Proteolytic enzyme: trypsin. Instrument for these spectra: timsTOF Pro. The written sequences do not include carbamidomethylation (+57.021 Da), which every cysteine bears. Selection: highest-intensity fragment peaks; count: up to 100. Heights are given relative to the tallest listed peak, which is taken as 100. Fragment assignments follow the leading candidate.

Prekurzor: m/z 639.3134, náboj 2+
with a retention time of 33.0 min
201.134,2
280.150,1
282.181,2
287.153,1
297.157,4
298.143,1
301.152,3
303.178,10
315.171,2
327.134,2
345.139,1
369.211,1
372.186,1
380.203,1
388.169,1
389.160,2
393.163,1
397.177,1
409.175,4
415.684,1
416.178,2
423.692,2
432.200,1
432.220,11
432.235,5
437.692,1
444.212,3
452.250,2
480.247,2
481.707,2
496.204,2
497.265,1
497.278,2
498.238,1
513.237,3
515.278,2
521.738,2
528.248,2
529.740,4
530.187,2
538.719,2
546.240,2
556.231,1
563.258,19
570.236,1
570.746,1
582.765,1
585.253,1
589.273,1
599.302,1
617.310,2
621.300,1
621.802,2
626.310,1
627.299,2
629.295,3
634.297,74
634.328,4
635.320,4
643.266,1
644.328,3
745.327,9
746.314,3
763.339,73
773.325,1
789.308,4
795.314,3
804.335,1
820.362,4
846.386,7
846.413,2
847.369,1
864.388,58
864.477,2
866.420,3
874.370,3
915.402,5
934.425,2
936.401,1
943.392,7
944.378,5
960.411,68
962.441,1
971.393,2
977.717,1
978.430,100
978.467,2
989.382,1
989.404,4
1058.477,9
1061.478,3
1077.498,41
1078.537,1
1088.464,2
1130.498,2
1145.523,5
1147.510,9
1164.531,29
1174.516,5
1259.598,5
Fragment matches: 282.181 -> b3-H2O | 301.152 -> internal SVN | 303.178 -> y2 | 345.139 -> internal NTE | 416.178 -> internal NTEA | 423.692 -> y7-H2O^2+ | 432.220 -> y3 | 444.212 -> internal VNTE | 515.278 -> b5 | 563.258 -> y4 | 582.765 -> y10^2+ | 626.310 -> b6-H2O | 627.299 -> b6-NH3 | 634.297 -> y5 | 644.328 -> b6 | 745.327 -> y6-H2O | 746.314 -> y6-NH3 | 763.339 -> y6 | 864.388 -> y7 | 960.411 -> y8-H2O | 978.430 -> y8 | 1077.498 -> y9 | 1147.510 -> y10-NH3 | 1164.531 -> y10
First choice: LSVNTEAMEQR (confidence 99%)
Mods: none
Molecular formula: C51H88N16O20S
Monoisotopic mass: 1276.6082 Da
Bonds covered: 9 of 10
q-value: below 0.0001
Neutral mass: 1276.612 Da
Residues the ladder does not order: Q10-R11